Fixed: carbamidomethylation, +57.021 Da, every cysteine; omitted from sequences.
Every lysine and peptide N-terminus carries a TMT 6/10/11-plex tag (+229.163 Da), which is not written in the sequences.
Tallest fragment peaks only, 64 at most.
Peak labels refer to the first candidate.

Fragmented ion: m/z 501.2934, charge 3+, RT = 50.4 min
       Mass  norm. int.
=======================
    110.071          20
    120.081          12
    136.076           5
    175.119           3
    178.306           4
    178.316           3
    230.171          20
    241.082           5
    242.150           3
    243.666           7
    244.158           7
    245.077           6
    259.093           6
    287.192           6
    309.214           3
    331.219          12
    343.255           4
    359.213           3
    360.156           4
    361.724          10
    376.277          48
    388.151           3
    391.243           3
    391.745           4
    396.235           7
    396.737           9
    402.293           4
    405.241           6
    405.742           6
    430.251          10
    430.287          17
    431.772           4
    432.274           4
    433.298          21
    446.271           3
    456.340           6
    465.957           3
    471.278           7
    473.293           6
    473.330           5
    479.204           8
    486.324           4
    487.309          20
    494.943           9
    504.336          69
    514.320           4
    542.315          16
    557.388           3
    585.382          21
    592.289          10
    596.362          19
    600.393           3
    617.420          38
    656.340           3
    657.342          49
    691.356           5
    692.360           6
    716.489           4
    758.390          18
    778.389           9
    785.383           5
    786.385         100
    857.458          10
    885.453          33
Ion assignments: b6 (786.385), y2 (504.336), b5 (657.342), y1 (376.277), y3 (617.420), b7 (885.453), cleaved tag (230.171), y2-NH3 (487.309), a6 (758.390), b4 (542.315), a7 (857.458), b3 (471.278), y2-NH3++ (244.158), b1 (287.192), int. DE (245.077), a4 (514.320), y2-H2O (486.324), y4 (716.489), y3-NH3 (600.393), y3++ (309.214), int. LQ (242.150)
Match: GPSADEVLQK - 0.99
PTMs: only the fixed ones; Neutral mass: 1500.858 Da

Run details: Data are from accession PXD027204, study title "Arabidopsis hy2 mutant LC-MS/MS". Sample organism: Arabidopsis thaliana. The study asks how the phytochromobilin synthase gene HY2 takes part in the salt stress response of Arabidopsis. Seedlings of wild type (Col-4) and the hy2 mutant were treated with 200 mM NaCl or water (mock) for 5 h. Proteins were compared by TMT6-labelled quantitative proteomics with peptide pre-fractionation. Conditions of this sample: strain: Col-4; material: seedlings; genotype: wild type; medium: half-strength Murashige and Skoog, 1% sucrose, agar; fraction: 5. The protease here was trypsin. Instrument and fragmentation method: Orbitrap Fusion Lumos, HCD.